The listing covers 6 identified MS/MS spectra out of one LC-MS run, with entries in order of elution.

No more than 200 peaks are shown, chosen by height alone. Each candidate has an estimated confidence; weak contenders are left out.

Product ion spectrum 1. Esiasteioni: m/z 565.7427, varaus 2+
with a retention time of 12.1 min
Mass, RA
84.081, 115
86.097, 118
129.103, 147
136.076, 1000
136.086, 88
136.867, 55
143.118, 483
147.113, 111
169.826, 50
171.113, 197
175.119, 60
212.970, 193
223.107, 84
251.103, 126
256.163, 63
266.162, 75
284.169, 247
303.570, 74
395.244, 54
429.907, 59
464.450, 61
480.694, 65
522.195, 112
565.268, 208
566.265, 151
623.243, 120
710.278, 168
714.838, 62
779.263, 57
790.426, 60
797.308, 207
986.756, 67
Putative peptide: GIYSSTSC(triox)HK
Conf.: 0.85
Observed mass: 1129.471 Da
Peaks accounted for: 84.081 imm K-NH3 | 86.097 imm L/I | 129.103 y1-H2O | 136.076 imm Y | 143.118 a2 | 147.113 y1 | 171.113 b2 | 223.107 internal YS-CO | 251.103 internal YS | 266.162 y2-H2O | 284.169 y2 | 480.694 y8++ | 522.195 y4 | 623.243 y5 | 710.278 y6 | 797.308 y7

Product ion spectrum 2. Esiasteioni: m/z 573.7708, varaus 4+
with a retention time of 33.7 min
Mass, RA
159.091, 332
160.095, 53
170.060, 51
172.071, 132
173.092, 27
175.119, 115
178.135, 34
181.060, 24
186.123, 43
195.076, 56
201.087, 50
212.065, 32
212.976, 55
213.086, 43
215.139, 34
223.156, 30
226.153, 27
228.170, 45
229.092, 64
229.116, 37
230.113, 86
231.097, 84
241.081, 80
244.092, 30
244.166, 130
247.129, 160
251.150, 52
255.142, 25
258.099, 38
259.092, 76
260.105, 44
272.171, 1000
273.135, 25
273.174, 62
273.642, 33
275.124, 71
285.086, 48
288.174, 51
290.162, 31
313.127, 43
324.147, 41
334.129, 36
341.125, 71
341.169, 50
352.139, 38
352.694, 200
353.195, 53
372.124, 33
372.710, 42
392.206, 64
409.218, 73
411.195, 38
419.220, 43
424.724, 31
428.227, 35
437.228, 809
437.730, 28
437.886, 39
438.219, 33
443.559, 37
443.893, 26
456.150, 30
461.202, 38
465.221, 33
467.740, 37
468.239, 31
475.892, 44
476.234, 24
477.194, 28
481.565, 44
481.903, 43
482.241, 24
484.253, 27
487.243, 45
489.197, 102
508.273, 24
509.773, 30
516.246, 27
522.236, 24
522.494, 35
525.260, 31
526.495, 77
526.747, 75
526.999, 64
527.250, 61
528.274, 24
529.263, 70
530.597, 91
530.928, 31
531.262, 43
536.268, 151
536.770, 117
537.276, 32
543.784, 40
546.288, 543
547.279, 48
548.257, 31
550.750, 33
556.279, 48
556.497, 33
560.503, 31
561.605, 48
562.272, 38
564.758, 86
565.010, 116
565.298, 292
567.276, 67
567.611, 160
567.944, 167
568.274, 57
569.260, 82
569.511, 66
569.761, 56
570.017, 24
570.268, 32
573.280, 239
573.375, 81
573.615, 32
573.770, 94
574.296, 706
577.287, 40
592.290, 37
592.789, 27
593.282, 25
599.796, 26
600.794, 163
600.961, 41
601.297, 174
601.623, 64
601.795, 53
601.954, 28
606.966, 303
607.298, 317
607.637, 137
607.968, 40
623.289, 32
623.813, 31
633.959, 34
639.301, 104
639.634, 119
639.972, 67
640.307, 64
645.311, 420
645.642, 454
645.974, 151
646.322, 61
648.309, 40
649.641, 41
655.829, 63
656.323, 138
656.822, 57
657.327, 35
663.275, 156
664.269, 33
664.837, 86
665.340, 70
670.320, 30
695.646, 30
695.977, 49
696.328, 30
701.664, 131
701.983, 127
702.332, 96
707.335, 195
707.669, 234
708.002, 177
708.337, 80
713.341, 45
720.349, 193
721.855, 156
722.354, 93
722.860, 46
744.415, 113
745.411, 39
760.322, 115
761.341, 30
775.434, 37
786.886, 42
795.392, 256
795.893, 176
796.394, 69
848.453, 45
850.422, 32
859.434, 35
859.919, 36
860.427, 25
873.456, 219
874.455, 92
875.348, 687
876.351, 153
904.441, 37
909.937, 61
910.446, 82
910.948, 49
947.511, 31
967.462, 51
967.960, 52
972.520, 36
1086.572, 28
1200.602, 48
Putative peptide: GNWDTQFNKEHTEERPFR selected as M+1
Conf.: 0.85
Runners-up: GNWDTEFNKEHTEERPFR (0.15)
Observed mass: 2291.054 Da (M+1 peak)
Peaks accounted for for the leading candidate: 159.091 imm W | 160.095 imm W 13C | 172.071 b2 | 175.119 y1 | 288.174 y4++ | 341.125 b3-NH3 | 352.694 y5++ | 353.195 y5++ 13C | 443.559 y10+++ | 443.893 y10+++ 13C | 456.150 b4-NH3 | 467.740 y7++ | 468.239 y7++ 13C | 530.597 y12+++ | 530.928 y12+++ 13C | 531.262 y12+++ 13C2 | 536.268 y8++ | 536.770 y8++ 13C | 537.276 y8++ 13C2 | 569.260 prec-NH3++++ | 569.511 prec-NH3++++ 13C | 569.761 prec-NH3++++ 13C2 | 570.017 prec-NH3++++ 13C3 | 600.794 y9++ | 601.297 y9++ 13C | 601.795 y9++ 13C2 | 606.966 y14+++ | 607.298 y14+++ 13C | 607.637 y14+++ 13C2 | 607.968 y14+++ 13C3 | 645.311 y15+++ | 645.642 y15+++ 13C | 645.974 y15+++ 13C2 | 655.829 y10-H2O++ | 656.323 y10-NH3++ | 656.822 y10-NH3++ 13C | 657.327 y10-NH3++ 13C2 | 664.837 y10++ | 665.340 y10++ 13C | 707.335 y16+++ | 707.669 y16+++ 13C | 708.002 y16+++ 13C2 | 708.337 y16+++ 13C3 | 713.341 y11-NH3++ | 721.855 y11++ | 722.354 y11++ 13C | 722.860 y11++ 13C2 | 786.886 y12-NH3++ | 795.392 y12++ | 795.893 y12++ 13C | 796.394 y12++ 13C2 | 850.422 y13-H2O++ | 909.937 y14++ | 910.446 y14++ 13C | 910.948 y14++ 13C2 | 967.462 y15++ | 967.960 y15++ 13C

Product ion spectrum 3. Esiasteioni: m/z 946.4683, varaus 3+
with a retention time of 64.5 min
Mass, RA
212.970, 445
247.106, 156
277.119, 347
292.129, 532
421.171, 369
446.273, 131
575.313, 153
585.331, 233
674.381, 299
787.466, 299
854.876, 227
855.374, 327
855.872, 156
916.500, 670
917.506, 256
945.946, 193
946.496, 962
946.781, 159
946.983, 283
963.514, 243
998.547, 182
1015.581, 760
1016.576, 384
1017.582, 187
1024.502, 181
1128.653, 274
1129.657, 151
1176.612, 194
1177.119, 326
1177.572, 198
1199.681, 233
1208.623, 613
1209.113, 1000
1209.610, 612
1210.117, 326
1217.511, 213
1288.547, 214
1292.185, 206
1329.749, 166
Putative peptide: SGFEPASLKEEM(ox)GEEAIVELVENGKK selected as M+1
Conf.: 0.90
Observed mass: 2836.383 Da (M+1 peak)
Peaks accounted for: 277.119 internal FE | 292.129 b3 | 421.171 b4 | 446.273 y4 | 575.313 y5 | 674.381 y6 | 787.466 y7 | 854.876 b16++ | 855.374 b16++ 13C | 855.872 b16++ 13C2 | 916.500 y8 | 917.506 y8 13C | 998.547 y9-NH3 | 1015.581 y9 | 1016.576 y9 13C | 1017.582 y9 13C2 | 1024.502 y18++ | 1128.653 y10 | 1129.657 y10 13C | 1176.612 y22-CH4SO++ | 1177.119 y22-CH4SO++ 13C | 1199.681 y11 | 1208.623 y22++

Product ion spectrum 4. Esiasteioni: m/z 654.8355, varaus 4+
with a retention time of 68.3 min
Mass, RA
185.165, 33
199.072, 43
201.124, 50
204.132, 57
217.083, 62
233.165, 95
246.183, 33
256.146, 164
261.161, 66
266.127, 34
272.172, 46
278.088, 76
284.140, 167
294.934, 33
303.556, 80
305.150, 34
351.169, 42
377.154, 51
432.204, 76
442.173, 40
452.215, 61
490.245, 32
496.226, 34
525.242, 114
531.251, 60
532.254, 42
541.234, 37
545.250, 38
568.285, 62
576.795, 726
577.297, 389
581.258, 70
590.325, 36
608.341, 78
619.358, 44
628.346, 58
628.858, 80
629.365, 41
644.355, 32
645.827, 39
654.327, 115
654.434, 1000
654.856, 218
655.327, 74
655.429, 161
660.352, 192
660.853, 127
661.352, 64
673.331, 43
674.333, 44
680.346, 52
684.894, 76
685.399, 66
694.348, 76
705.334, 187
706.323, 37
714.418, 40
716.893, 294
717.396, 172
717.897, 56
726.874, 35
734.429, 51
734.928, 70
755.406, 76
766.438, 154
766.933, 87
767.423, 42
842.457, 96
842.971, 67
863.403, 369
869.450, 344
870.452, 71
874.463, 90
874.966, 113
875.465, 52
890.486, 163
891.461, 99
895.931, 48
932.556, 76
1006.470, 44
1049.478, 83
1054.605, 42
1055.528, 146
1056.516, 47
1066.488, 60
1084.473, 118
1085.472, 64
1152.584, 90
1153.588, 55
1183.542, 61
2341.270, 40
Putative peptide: KWDQFYSEVLGRPTTLLETM(ox)GK selected as M+1
Conf.: 0.90
Observed mass: 2615.313 Da (M+1 peak)
Peaks accounted for: 204.132 y2 | 351.169 y3 | 452.215 y4 | 541.234 b4-NH3 | 581.258 y5 | 660.352 y12++ | 660.853 y12++ 13C | 661.352 y12++ 13C2 | 684.894 y13-CH4SO++ | 685.399 y13-CH4SO++ 13C | 694.348 y6 | 705.334 b5 | 716.893 y13++ | 717.396 y13++ 13C | 717.897 y13++ 13C2 | 734.429 y14-CH4SO++ | 734.928 y14-CH4SO++ 13C | 766.438 y14++ | 766.933 y14++ 13C | 874.463 y16++ | 874.966 y16++ 13C | 875.465 y16++ 13C2 | 1084.473 b8 | 1085.472 b8 13C | 1183.542 b9

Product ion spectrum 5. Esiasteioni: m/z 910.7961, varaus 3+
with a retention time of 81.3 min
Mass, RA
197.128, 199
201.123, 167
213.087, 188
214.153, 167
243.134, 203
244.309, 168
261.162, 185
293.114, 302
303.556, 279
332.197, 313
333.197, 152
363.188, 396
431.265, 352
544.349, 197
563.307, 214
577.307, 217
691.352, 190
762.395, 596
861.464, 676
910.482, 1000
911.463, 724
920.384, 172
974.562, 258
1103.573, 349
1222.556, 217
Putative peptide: ALFVISM(ox)SDNGAQIYELVAQTVSEK selected as M+1
Conf.: 0.85
Observed mass: 2729.366 Da (M+1 peak)
Peaks accounted for: 201.123 internal IS | 243.134 internal EL | 293.114 internal YE | 332.197 b3 | 333.197 b3 13C | 363.188 y3 | 431.265 b4 | 544.349 b5 | 563.307 y5 | 691.352 y6 | 762.395 y7 | 861.464 y8 | 974.562 y9 | 1103.573 y10 | 1222.556 b12

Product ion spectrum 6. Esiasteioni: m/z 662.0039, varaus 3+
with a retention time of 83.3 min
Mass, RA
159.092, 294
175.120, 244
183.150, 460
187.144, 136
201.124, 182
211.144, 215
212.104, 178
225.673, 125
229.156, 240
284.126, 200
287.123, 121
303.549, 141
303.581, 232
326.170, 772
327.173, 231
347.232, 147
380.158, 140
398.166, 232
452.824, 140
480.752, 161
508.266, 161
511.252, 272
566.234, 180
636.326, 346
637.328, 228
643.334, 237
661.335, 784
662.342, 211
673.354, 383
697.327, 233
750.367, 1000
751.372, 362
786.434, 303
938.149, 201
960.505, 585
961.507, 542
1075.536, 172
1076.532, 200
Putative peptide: GGPADIWPLDPLNGAWFR selected as M+2
Conf.: 0.99
Observed mass: 1982.990 Da (M+2 peak)
Peaks accounted for: 159.092 imm W | 175.120 y1 | 183.150 internal PL-CO | 211.144 internal PL | 212.104 b3 | 284.126 internal PAD | 326.170 internal PLD | 327.173 internal PLD 13C | 380.158 b5-H2O | 398.166 b5 | 480.752 y8++ | 508.266 y3 | 511.252 b6 | 636.326 y5 | 637.328 y5 13C | 643.334 y11++ | 661.335 prec+++ | 697.327 b7 | 750.367 y6 | 751.372 y6 13C | 960.505 y8 | 961.507 y8 13C | 1075.536 y9 | 1076.532 y9 13C

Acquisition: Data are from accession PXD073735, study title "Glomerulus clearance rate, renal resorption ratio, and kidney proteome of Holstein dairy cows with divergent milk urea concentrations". The sample is from Bos taurus. Peptides were produced with trypsin as the protease. These spectra were measured on Q Exactive HF.